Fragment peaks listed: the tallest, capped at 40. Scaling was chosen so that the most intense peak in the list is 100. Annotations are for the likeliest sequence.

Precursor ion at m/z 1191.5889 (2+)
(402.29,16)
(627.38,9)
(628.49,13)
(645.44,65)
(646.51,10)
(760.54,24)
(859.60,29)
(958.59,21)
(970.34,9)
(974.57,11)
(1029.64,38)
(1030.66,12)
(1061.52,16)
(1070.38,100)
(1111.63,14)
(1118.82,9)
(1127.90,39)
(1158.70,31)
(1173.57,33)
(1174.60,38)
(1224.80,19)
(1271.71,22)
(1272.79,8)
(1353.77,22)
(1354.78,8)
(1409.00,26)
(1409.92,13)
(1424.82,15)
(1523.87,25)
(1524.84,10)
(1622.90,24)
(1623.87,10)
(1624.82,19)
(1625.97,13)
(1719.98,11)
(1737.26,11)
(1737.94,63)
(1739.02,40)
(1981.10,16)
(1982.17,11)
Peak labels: 402.29: y3; 627.38: y5-H2O; 628.49: y5-NH3; 645.44: y5; 646.51: y5 isotope; 760.54: y6; 859.60: y7; 958.59: y8; 970.34: y16++; 974.57: b8; 1029.64: y9; 1030.66: y9 isotope; 1070.38: y18++; 1111.63: b9; 1118.82: y19-H2O++; 1127.90: y19++; 1158.70: y10; 1224.80: b10; 1271.71: y11; 1272.79: y11 isotope; 1353.77: b11; 1354.78: b11 isotope; 1409.00: y12; 1409.92: y12 isotope; 1424.82: b12; 1523.87: b13; 1524.84: b13 isotope; 1622.90: b14; 1623.87: b14 isotope; 1624.82: y14; 1625.97: y14 isotope; 1719.98: b15-H2O; 1737.94: b15; 1739.02: b15 isotope; 1981.10: b17; 1982.17: b17 isotope
Candidate peptides:
1. KDSLWQSEHLEAVVDQDVQR | 99%
Modified residues: none | Chemical formula: C102H160N30O36 | Calculated monoisotopic mass: 2381.1612 Da | Mass error: +0.9 ppm | Bonds covered: 13 of 19 | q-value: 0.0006 | Protein: Fatty acid synthase subunit beta (FAS1, P07149) | Residues: 1031-1050

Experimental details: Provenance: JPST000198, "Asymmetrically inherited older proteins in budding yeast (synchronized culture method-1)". Taxon: Saccharomyces cerevisiae. Conditions of this sample: material: mother cells; treatment: alpha-factor synchronization; time: one cell cycle after G1 release; fraction: fraction 4. Digestion: trypsin. Spectrometer: LTQ Orbitrap. MS2 resolution: low (0.5 m/z tolerance).